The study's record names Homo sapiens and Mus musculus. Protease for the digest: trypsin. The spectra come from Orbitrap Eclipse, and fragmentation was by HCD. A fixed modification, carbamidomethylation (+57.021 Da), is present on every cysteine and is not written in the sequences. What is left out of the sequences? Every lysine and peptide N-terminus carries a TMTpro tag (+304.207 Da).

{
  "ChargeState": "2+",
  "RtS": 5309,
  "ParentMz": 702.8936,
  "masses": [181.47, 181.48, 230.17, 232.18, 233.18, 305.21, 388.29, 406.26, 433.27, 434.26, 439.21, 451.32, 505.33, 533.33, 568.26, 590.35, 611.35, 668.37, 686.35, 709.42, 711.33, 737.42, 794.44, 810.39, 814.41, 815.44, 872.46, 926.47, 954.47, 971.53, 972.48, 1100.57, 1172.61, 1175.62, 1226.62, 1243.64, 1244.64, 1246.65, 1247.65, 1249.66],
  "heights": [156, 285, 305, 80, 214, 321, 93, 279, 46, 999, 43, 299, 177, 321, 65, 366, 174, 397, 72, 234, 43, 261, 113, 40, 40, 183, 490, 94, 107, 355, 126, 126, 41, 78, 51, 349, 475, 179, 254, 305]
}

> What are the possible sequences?
EVGFGCK (99%)

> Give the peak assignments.
434.26 b1 | 872.46 y5 | 668.37 y3 | 590.35 b3 | 971.53 y6 | 305.21 cleaved tag | 533.33 b2 | 451.32 y1 | 406.26 a1 | 737.42 b4 | 709.42 a4 | 815.44 y4 | 505.33 a2 | 611.35 y2 | 794.44 b5 | 954.47 b6 | 926.47 a6

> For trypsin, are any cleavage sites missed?
The peptide contains none.

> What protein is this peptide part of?
Parkinson disease protein 7 homolog (Park7, Q99LX0, Mus musculus), residues 116 to 122.

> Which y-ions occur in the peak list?
y1, y2, y3, y4, y5 and y6.